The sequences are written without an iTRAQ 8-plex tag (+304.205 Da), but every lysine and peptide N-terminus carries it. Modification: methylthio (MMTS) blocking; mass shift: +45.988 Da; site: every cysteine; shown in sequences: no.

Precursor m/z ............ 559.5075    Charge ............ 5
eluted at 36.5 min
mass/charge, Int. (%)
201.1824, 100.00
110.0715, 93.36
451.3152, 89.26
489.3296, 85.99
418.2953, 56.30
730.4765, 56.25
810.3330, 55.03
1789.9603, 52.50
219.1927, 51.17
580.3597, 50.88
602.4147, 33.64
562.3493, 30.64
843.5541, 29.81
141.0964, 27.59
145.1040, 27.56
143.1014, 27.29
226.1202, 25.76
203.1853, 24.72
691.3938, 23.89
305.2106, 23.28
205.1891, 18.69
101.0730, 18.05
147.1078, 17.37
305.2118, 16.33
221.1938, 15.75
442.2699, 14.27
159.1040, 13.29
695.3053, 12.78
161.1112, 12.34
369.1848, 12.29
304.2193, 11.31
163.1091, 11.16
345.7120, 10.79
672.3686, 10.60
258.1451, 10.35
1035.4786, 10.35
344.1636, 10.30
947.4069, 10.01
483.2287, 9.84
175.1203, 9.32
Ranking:
#1 LALQLHPDRNPDDPQAQEK (very high, 99%)
Modified residues: only the fixed ones
Elemental formula: C107[13C]14H197N35[15N]2O38
Calculated mass: 2792.5031 Da
Error: -0.7 ppm
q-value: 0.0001
Protein match: DnaJ homolog subfamily B member 11 (DNAJB11, Q9UBS4)
Protein's organism: Homo sapiens
Order taken from the database: H6-D13, P14-Q15, A16-Q17
Fragment assignments: imm(H) (110.0715), y1 (451.3152), b2 (489.3296), b1 (418.2953), b4 (730.4765), b13 (1789.9603), y2 (580.3597), b3 (602.4147), y2-H2O (562.3493), b5 (843.5541), PQ internal (226.1202), y3-NH3 (691.3938), tag ion (305.2118), PDRNPD internal (695.3053), PDR internal (369.1848), y3-H2O 2+ (345.7120), b15 3+ (672.3686), PDRN internal (483.2287)

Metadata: The biological source of the sample is Homo sapiens. Experimental condition: strain: Calu-3; material: cells. Enzyme: trypsin. Measured on TripleTOF 5600.